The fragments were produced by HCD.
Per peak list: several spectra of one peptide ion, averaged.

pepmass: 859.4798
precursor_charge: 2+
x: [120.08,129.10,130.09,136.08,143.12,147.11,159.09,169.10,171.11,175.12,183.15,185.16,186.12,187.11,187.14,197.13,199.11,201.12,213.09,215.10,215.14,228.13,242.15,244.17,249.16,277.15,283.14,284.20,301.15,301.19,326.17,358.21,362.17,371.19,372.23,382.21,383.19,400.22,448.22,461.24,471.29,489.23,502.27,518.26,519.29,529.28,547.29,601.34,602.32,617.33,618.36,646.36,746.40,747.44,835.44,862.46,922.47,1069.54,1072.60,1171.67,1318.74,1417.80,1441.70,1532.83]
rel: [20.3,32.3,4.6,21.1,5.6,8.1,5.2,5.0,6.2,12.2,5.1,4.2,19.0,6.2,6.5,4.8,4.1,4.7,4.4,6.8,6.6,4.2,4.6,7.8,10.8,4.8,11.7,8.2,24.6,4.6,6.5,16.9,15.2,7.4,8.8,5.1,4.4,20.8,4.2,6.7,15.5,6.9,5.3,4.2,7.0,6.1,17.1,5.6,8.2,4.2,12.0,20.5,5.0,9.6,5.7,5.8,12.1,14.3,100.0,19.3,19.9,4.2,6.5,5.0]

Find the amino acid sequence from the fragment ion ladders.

In neutral form, the 2+ precursor at m/z 859.4798 has a mass of 1716.945 Da.

Beginning at water plus a proton (19.018), read the y ions from the C-terminus:
y1 147.11: +128.09 = K
y2 244.17: +97.06 = P
y3 301.19: +57.02 = G
y4 358.21: +57.02 = G
y5 471.29: +113.08 = L/I
y7 747.44: +276.15 = a gap consistent with L/I + Y
y8 862.46: +115.02 = D
y10 1072.60: +210.14 = a gap consistent with L/I + P
y11 1171.67: +99.07 = V
y12 1318.74: +147.07 = F
y14 1532.83: +214.09 = a gap consistent with D + V
Taking the last y ion from MH+ leaves 185.12 = a gap consistent with G + K

The b ions, taken from the N-terminus, build up from a proton (1.007):
b2 186.12: +185.11 = a gap consistent with G + K
b3 301.15: +115.03 = D
b4 400.22: +99.07 = V
b5 547.29: +147.07 = F
b6 646.36: +99.07 = V

These singly charged ions give only part of the sequence: <gap 185.11>DVFV<gap 210.14>D<gap 276.15>LGGPK. Read L as L or I.

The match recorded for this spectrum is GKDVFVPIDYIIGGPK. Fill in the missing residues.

Gap 185.11 -> GK (185.116)
Gap 210.14 -> PI (210.137)
Gap 276.15 -> YI (276.147)
Calculated mass 1716.945 Da; observed 1716.945 Da.

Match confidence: confident
Ions assigned: [(120.08, "Imm-F"), (129.10, "y1-H2O"), (130.09, "y1-NH3"), (136.08, "Imm-Y"), (143.12, "int IG-CO"), (147.11, "y1"), (169.10, "b2-NH3"), (171.11, "int IG"), (186.12, "b2"), (187.11, "int DV-CO"), (197.13, "int VP"), (215.10, "int DV"), (228.13, "int IGG"), (244.17, "y2"), (249.16, "int YI-CO"), (277.15, "int YI"), (283.14, "b3-H2O"), (284.20, "int IIG"), (301.15, "b3"), (301.19, "y3"), (326.17, "int PID"), (358.21, "y4"), (362.17, "int DVF"), (372.23, "a4"), (382.21, "b4-H2O"), (383.19, "b4-NH3"), (400.22, "b4"), (461.24, "int DVFV"), (471.29, "y5"), (489.23, "int PIDY"), (519.29, "a5"), (529.28, "b5-H2O"), (547.29, "b5"), (602.32, "int PIDYI"), (618.36, "a6"), (646.36, "b6"), (747.44, "y7"), (862.46, "y8"), (1072.60, "y10"), (1171.67, "y11"), (1318.74, "y12"), (1532.83, "y14")]